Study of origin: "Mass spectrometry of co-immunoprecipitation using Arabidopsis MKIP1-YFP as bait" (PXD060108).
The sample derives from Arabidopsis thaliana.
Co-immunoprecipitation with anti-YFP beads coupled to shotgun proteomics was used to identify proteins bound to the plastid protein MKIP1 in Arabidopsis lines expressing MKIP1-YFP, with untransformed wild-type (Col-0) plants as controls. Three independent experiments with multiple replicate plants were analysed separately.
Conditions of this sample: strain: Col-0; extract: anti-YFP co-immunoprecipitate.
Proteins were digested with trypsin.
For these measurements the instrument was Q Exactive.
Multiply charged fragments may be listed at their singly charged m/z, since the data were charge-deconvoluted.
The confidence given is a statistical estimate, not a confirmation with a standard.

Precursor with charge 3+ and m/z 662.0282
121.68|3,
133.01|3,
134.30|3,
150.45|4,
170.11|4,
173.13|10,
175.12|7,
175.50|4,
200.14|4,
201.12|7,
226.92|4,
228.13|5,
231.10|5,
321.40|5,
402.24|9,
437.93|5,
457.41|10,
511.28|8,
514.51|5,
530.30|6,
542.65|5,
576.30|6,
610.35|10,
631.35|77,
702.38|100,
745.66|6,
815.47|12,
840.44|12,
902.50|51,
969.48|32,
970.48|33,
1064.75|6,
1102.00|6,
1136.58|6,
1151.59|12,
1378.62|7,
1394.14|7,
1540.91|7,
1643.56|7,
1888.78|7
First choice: APLSAAVTEEISLATQLNR
Confidence: very strong, 99%
Mods: none | Molecular formula: C85H146N24O30 | Theoretical neutral mass: 1983.0637 Da | Mass error: -0.5 ppm | Backbone bonds with an ion: 11 of 18 | Source protein: (thale cress) hypothetical protein (At1g27090, A0A178W3A8) | Protein positions: 71-89 | Organism: Arabidopsis thaliana | Observed mass: 1983.063 Da | Residues the ladder does not order: A1-A6, T8-E9, L17-N18
Assignments:
121.68|3 [none],
133.01|3 [none],
134.30|3 [none],
150.45|4 [none],
170.11|4 [none],
173.13|10 [internal LS-CO],
175.12|7 [y1],
175.50|4 [none],
200.14|4 [internal LN-CO],
201.12|7 [internal LS],
226.92|4 [none],
228.13|5 [internal LN],
231.10|5 [internal TE],
321.40|5 [none],
402.24|9 [y3],
437.93|5 [none],
457.41|10 [none],
511.28|8 [b6],
514.51|5 [none],
530.30|6 [y4],
542.65|5 [none],
576.30|6 [none],
610.35|10 [b7],
631.35|77 [y5],
702.38|100 [y6],
745.66|6 [none],
815.47|12 [y7],
840.44|12 [b9],
902.50|51 [y8],
969.48|32 [b10],
970.48|33 [b10 isotope],
1064.75|6 [none],
1102.00|6 [none],
1136.58|6 [none],
1151.59|12 [b12-H2O],
1378.62|7 [none],
1394.14|7 [none],
1540.91|7 [none],
1643.56|7 [none],
1888.78|7 [none]